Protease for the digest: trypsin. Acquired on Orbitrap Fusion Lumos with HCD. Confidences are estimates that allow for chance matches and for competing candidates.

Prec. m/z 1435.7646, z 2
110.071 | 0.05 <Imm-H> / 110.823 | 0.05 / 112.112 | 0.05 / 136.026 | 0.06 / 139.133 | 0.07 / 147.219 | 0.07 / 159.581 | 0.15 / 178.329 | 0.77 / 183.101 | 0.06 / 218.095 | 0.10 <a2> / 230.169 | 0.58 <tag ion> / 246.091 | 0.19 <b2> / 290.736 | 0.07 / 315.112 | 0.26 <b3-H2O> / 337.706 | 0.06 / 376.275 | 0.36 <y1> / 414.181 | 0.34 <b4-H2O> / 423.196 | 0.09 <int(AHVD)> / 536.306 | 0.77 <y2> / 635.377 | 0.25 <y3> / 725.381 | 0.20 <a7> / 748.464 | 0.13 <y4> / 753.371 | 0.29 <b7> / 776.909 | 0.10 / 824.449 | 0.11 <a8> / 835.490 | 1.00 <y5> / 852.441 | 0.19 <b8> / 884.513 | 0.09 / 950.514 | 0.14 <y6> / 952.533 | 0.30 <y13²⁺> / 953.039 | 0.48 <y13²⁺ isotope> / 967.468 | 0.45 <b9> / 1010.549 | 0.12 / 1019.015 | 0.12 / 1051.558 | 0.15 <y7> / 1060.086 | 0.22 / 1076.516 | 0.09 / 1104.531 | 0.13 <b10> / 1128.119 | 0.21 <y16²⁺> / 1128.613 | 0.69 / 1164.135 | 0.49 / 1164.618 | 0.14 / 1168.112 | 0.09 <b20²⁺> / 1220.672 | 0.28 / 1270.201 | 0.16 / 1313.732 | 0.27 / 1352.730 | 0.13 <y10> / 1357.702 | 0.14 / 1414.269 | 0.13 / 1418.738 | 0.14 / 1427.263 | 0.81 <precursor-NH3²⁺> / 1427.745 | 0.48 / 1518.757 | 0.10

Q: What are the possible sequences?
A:
  NMSVIAHVDHGK[+229.1629]STLTDSLVC[+57.0215]K[+229.1629]	99%